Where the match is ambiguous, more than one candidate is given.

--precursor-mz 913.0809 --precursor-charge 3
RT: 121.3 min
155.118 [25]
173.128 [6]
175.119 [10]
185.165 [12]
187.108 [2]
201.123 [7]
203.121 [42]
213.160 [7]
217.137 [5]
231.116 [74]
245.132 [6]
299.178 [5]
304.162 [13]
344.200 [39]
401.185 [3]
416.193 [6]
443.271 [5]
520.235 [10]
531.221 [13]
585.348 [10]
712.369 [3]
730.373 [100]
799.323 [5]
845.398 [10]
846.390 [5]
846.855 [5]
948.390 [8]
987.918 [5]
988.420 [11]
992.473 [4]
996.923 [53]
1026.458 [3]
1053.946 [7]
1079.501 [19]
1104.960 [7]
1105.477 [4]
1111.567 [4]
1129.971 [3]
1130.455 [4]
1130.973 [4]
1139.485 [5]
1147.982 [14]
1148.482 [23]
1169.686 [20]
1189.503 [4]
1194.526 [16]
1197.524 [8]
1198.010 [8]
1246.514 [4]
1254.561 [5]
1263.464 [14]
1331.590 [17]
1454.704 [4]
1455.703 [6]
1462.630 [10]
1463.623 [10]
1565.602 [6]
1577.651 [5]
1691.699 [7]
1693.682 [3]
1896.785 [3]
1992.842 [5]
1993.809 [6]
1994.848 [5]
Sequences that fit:
1. VMLVSTNPGFNDMHDSFDPISEER, probability 99%
Monoisotopic mass: 2736.2160 Da; Mass error: +1.8 ppm; Matched intensity: 77%; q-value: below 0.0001; Precursor neutral mass: 2736.221 Da
Assigned peaks:
- y6, 730.37
- b2, 231.12
- y17²⁺, 996.92
- a2, 203.12
- b3, 344.20
- y20²⁺+i, 1148.48
- y9, 1079.50
- y11, 1331.59
- y10, 1194.53
- y20²⁺, 1147.98
- int PGFND, 531.22
- y2, 304.16
- int LV-CO, 185.17
- y17-NH3²⁺, 988.42
- y4, 520.24
- y1, 175.12
- y12+i, 1463.62
- y7, 845.40
- y12, 1462.63
- y16²⁺, 948.39
- y21²⁺, 1197.52
- int LV, 213.16
- int IS, 201.12
- y14, 1691.70
- y18²⁺, 1053.95
- int ML, 245.13
- int NPGF, 416.19
- int IS-CO, 173.13
- y13, 1577.65
- y17, 1992.84
- b4, 443.27
- int ML-CO, 217.14
- y17-H2O²⁺, 987.92
- y8, 992.47
- y6-H2O, 712.37
- int VS, 187.11

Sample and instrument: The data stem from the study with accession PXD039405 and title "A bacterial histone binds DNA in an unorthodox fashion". Recorded for this sample: organism: Bdellovibrio bacteriovorus; material: cells; extract: whole cell extract; method: Q Exactive, HCD, 120 min gradient. The protease used was trypsin. The peptide ions were fragmented by HCD.